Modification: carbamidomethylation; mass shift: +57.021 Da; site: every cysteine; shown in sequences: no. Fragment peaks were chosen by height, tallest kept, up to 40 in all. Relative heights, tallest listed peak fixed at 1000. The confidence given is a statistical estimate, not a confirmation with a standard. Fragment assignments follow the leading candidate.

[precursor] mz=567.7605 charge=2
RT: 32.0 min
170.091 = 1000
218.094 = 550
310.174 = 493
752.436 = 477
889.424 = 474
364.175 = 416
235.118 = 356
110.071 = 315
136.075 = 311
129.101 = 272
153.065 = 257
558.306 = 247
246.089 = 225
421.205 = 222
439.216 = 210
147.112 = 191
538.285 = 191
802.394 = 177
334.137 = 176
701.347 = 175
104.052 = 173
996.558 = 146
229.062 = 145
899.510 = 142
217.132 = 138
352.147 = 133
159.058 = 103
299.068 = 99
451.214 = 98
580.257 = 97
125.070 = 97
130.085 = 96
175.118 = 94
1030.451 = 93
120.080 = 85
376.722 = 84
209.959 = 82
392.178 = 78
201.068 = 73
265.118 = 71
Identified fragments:
147.11  y1+ +K
310.17  y2+ +Y
439.22  y3+ +E
538.29  y4+ +V
701.35  y5+ +Y
802.39  y6+ +T
889.42  y7+ +S
246.09  b2+ +NM
129.10  y1-H2O+
130.09  y1-NH3+
421.21  y3-H2O+
229.06  b2-NH3+
218.09  a2+
265.12  TY internal
334.14  STY-H2O internal
352.15  STY internal
392.18  YVE internal
451.21  STYV internal
104.05  Imm-M
136.08  Imm-Y
Best hit: NMSTYVEYK (0.99)
Chemical formula: C50H75N11O17S
Theoretical neutral mass: 1133.5063 Da
Bond coverage: 7 of 8
Neutral mass: 1133.506 Da

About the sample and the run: Proteins were digested with trypsin. These spectra were measured on Q Exactive HF-X.